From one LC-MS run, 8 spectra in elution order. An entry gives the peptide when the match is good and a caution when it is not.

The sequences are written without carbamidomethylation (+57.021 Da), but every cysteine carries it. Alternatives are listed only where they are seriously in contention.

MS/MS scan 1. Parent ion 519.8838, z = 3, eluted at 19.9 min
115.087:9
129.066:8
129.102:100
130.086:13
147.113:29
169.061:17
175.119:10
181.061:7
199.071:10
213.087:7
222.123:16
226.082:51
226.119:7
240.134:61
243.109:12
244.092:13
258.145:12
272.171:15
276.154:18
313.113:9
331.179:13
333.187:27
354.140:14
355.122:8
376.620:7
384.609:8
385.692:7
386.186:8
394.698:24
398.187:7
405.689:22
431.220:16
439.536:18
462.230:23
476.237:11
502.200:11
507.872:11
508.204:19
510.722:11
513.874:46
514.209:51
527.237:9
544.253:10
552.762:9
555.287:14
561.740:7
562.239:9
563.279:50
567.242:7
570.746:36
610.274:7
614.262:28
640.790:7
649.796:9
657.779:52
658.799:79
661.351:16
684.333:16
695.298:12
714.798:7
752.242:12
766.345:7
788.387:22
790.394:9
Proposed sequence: ENSSSQDPQTEGTR, carrying a sodium ion in place of a proton (+21.982 Da) at an undetermined site 90%
Peaks accounted for: 175.119 y1 | 226.082 b2-H2O | 226.119 int PQ | 244.092 b2 | 313.113 b3-H2O | 333.187 y3 | 385.692 y7-H2O++ | 386.186 y7-NH3++ | 394.698 y7++ | 462.230 y4 | 514.209 p-NH3+++ | 561.740 y10-H2O++ | 562.239 y10-NH3++ | 563.279 y5 | 570.746 y10++ | 614.262 y11++ | 657.779 y12++ | 714.798 y13++ | 752.242 b7-H2O | 788.387 y7

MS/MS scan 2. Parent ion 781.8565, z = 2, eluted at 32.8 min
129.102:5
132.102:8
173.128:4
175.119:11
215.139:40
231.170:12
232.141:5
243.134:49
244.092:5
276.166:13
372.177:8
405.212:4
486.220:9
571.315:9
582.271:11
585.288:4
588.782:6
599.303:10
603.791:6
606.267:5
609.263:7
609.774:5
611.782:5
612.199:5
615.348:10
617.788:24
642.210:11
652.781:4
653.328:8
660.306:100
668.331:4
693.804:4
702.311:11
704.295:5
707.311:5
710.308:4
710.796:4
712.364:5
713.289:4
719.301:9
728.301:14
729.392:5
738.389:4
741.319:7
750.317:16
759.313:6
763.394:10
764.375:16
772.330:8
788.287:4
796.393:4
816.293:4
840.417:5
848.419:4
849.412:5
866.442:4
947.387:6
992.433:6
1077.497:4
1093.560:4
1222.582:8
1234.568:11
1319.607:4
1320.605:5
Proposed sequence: LEENLQETHS[+79.9663]AVL 95%
Order not fixed by the main ion series: L1-E2, Q6-E7, H9-A11
Peaks accounted for: 132.102 y1 | 215.139 a2 | 231.170 y2 | 243.134 b2 | 372.177 b3 | 486.220 b4 | 582.271 b5-NH3 | 599.303 b5 | 606.267 y5 | 617.788 b11-H3PO4++ | 707.311 y6 | 866.442 y8-H3PO4 | 947.387 y8-NH3 | 1077.497 y9 | 1093.560 y10-H3PO4 | 1234.568 b11-H3PO4

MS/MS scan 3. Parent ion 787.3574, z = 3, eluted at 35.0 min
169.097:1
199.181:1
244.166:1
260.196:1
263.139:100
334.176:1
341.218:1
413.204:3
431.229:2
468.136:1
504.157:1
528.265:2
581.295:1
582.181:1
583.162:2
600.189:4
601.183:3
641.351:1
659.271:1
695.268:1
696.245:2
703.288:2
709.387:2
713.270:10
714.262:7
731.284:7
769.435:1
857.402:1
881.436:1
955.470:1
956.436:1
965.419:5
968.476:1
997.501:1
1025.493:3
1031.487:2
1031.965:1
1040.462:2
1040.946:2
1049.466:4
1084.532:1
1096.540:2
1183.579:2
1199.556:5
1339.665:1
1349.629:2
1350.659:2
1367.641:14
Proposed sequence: EN[+0.9840]GSDNLPSSAGSGDKPLSDPAPF 55%
Peaks accounted for: 169.097 int PA | 263.139 y2 | 334.176 y3 | 413.204 int PLSD | 431.229 y4 | 504.157 b5 | 581.295 int PLSDPA | 600.189 b6-H2O | 703.288 a7 | 713.270 b7-H2O | 714.262 b7-NH3 | 731.284 b7 | 965.419 b20++ | 1040.462 b22-H2O++ | 1040.946 b22-NH3++ | 1049.466 b22++

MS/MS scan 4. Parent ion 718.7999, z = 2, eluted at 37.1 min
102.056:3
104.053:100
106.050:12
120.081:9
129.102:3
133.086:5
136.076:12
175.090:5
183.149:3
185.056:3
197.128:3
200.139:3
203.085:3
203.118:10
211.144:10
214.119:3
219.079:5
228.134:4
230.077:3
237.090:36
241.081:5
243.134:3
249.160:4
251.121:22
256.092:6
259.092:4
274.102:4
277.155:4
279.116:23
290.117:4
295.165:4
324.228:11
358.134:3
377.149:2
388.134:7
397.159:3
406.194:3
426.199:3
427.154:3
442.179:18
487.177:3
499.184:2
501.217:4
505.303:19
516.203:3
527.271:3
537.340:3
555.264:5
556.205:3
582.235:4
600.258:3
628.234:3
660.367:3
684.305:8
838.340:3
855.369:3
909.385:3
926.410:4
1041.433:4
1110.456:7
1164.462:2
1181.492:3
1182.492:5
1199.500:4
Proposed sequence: FMYLEGNADSAMS at M+1 99%
Order not fixed by the main ion series: F1-M2, G6-N7, S10-A11
Peaks accounted for: 102.056 Imm-E | 104.053 Imm-M | 106.050 y1 | 120.081 Imm-F | 136.076 Imm-Y | 175.090 int AM-CO | 203.085 int AM | 219.079 y2-H2O | 237.090 y2 | 243.134 int LE | 249.160 int YL-CO | 251.121 a2 | 256.092 int ADS-H2O | 274.102 int ADS | 277.155 int YL | 279.116 b2 | 290.117 y3-H2O | 358.134 int GNAD | 377.149 y4-H2O | 406.194 int YLE | 442.179 b3 | 527.271 a4 | 555.264 b4 | 684.305 b5 | 838.340 b7-NH3 | 855.369 b7 | 909.385 b8-NH3 | 926.410 b8 | 1041.433 b9 | 1110.456 b10-H2O | 1181.492 b11-H2O | 1182.492 b11-H2O 13C | 1199.500 b11

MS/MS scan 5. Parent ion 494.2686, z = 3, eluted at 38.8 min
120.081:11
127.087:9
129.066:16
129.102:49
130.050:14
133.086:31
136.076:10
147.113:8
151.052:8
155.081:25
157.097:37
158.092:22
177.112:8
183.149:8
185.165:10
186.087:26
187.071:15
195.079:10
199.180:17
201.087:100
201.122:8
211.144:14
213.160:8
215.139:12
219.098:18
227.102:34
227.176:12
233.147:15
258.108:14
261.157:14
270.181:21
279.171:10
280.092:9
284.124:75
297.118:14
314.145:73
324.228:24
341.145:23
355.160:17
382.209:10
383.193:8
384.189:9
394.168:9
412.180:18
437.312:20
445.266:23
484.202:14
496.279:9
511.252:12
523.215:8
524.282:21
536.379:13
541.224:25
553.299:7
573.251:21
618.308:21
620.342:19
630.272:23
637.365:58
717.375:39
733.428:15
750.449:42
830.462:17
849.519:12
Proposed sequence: NAQPLLLVGPEGAEA at M+2 99%
Order not fixed by the main ion series: N1-A2, P4-L5, P10-A13, E14-A15
Peaks accounted for: 158.092 a2 | 186.087 b2 | 201.087 y2-H2O | 219.098 y2 | 258.108 int EGA | 270.181 int LVG | 284.124 int GPE | 297.118 b3-NH3 | 314.145 b3 | 324.228 int PLL | 341.145 int GPEG | 355.160 int PEGA | 383.193 int VGPE | 394.168 b4-NH3 | 437.312 int PLLL | 484.202 int PEGAE | 524.282 b5 | 536.379 int PLLLV | 573.251 y6 | 620.342 b6-NH3 | 630.272 y7 | 637.365 b6 | 733.428 b7-NH3 | 750.449 b7 | 849.519 b8

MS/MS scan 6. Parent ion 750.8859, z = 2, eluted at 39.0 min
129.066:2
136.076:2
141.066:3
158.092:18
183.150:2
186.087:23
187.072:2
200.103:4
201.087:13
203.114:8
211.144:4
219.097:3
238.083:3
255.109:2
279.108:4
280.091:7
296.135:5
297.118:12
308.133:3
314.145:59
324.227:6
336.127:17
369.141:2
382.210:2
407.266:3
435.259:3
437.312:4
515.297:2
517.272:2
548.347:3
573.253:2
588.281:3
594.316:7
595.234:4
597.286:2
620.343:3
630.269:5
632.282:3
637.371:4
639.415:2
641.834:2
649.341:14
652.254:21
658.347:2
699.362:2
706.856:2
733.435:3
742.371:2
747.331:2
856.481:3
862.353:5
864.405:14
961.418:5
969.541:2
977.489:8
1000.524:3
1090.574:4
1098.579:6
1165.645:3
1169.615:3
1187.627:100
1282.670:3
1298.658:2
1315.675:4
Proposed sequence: NAQPLLLVGPEGAEA + a sodium ion in place of a proton (+21.982 Da) (site open) 90%
Peaks accounted for: 129.066 int GA | 158.092 a2 | 183.150 int PL-CO | 186.087 b2 | 200.103 int AQ | 201.087 y2-H2O | 211.144 int PL | 219.097 y2 | 280.091 int E[+21.9819]GA | 296.135 b3-H2O | 297.118 b3-NH3 | 314.145 b3 | 324.227 int PLL | 437.312 int PLLL | 595.234 y6 | 620.343 b6-NH3 | 637.371 b6 | 652.254 y7 | 742.371 p-NH3++ | 864.405 y9 | 977.489 y10 | 1090.574 y11 | 1169.615 y12-H2O | 1187.627 y12 | 1282.670 b13 | 1298.658 y13-NH3 | 1315.675 y13

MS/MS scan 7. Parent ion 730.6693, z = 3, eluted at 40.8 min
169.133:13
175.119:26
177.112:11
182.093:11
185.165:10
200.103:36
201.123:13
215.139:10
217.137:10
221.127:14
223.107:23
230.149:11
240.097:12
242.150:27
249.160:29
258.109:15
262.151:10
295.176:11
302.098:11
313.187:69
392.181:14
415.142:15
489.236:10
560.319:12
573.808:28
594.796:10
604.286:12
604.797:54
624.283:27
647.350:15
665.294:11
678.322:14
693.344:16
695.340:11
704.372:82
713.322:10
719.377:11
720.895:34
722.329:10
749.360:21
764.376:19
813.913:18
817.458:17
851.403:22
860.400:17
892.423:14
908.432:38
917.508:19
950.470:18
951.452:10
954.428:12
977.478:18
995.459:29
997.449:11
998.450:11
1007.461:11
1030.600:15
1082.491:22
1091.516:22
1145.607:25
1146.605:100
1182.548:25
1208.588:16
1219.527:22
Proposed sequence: IMQEYGEVTCCLGSSANLR at M+2 90%
Order not fixed by the main ion series: I1-Y5, E7-C10, S15-L18
Peaks accounted for: 175.119 y1 | 217.137 a2 | 489.236 y9++ | 560.319 y5 | 647.350 y6 | 665.294 b5 | 704.372 y7 | 722.329 b6 | 817.458 y8 | 977.478 y9

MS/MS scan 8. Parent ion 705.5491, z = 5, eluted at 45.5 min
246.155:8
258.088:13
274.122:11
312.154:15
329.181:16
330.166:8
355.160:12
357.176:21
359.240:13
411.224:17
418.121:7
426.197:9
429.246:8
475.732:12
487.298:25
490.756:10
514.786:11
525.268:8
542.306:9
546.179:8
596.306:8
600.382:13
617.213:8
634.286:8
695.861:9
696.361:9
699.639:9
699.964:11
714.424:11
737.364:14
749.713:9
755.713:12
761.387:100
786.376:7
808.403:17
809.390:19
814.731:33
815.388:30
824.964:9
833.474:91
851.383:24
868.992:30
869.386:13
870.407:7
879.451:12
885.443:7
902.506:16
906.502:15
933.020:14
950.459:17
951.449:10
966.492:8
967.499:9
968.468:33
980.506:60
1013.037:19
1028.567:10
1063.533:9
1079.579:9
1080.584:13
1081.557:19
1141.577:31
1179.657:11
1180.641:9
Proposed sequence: VAGEPAADGTVLCPCCQAPTRPQALSTNLQLAR at M+1 99%
Order not fixed by the main ion series: V1-E4, P5-A6, D8-T10, P14-C15, P19-L25, S26-T27, A32-R33
Peaks accounted for: 246.155 y2 | 274.122 int LC | 329.181 a4 | 355.160 int AGEP | 357.176 b4 | 359.240 y3 | 418.121 int CPC | 487.298 y4 | 525.268 b6 | 546.179 int PCCQ | 596.306 b7 | 600.382 y5 | 617.213 int PCCQA | 714.424 y6 | 761.387 y20+++ | 814.731 y21+++ | 824.964 y15-NH3++ | 833.474 y15++ | 851.383 b10-H2O | 868.992 y16++ | 885.443 y23+++ | 902.506 y8 | 933.020 y17++ | 950.459 b11-H2O | 968.468 b11 | 1013.037 y18++ | 1063.533 b12-H2O | 1081.557 b12 | 1141.577 y20++

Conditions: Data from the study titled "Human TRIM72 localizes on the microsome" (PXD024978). Source species: Homo sapiens. Conditions of this sample: strain: HEK293T; material: TRIM72-bound microvesicle fraction (size exclusion chromatography); genotype: overexpression of 2xStrep-tagged human TRIM72; time: 48 h after transfection; extract: streptactin affinity purification and size exclusion fraction, FASP digest. Digestion protease: trypsin. Instrument: Q Exactive, HCD.